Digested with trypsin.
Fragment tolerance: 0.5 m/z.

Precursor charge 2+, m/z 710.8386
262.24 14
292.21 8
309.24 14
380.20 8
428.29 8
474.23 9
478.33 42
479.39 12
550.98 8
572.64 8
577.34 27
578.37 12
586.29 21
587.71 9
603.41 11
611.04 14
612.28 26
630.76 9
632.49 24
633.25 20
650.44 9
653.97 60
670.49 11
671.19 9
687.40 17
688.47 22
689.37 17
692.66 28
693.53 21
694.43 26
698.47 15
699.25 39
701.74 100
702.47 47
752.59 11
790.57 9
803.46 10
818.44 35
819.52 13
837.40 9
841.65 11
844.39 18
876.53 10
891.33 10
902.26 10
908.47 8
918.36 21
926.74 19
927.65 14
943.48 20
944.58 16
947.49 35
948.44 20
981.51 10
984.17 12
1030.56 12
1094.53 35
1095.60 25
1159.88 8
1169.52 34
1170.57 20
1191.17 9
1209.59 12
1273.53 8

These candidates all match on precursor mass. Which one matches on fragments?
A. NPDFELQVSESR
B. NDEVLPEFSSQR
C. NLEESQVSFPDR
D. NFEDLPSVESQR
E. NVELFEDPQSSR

Which one? A, NPDFELQVSESR. Matched ions (b and y): 14 for A, 3 for B, 2 for C, 6 for D and 7 for E.

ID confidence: 99%
Peaks accounted for: 262.24 is y2 | 478.33 is y4 | 577.34 is y5 | 818.44 is y7 | 947.49 is y8 | 1094.53 is y9 | 1209.59 is y10 | 653.97 is y11^2 | 474.23 is b4 | 844.39 is b7 | 943.48 is b8 | 1030.56 is b9 | 687.40 is y6-18 | 586.29 is b5-17 | 701.74 is precursor-18^2 | 479.39 is y4+i | 578.37 is y5+i | 819.52 is y7+i | 948.44 is y8+i | 1095.60 is y9+i